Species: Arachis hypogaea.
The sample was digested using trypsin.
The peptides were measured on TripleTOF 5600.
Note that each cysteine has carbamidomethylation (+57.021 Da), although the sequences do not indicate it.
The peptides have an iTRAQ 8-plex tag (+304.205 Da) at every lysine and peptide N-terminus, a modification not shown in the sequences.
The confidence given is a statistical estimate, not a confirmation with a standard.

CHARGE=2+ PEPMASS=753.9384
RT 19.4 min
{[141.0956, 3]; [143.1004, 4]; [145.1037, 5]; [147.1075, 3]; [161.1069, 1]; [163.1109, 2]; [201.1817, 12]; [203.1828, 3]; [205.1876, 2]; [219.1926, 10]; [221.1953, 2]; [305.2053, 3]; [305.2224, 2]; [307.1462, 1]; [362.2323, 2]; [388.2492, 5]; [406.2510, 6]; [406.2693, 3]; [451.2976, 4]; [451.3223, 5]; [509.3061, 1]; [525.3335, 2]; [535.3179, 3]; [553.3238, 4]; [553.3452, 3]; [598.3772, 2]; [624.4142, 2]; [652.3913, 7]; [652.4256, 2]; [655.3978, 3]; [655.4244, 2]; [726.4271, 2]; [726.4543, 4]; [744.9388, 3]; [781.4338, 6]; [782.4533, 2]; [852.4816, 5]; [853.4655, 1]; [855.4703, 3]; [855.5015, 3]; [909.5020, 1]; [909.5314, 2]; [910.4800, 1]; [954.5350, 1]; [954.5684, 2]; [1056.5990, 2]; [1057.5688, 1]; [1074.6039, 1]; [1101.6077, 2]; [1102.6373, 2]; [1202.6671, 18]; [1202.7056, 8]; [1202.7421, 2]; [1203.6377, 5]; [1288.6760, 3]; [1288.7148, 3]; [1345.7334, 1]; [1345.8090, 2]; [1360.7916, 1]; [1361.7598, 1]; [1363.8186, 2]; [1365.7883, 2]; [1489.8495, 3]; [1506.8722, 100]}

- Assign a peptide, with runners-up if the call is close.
  TFVEAGFK
Posterior probability: 99%

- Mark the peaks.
  m/z 1506.8722: parent
m/z 652.3913: b(3)
m/z 781.4338: b(4)
m/z 451.3223: y(1)
m/z 852.4816: b(5)
m/z 726.4543: y(4)
m/z 553.3238: b(2)
m/z 655.3978: y(3)
m/z 855.5015: y(5)
m/z 744.9388: parent-H2O^2+
m/z 535.3179: b(2)-H2O
m/z 598.3772: y(2)
m/z 624.4142: a(3)
m/z 525.3335: a(2)
m/z 954.5684: y(6)
m/z 1101.6077: y(7)
m/z 909.5020: b(6)

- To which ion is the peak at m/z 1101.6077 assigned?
  m/z 1101.6077 is y(7): the last 7 residues (FVEAGFK), charge 1+.

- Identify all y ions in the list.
  y1, y2, y3, y4, y5, y6 and y7.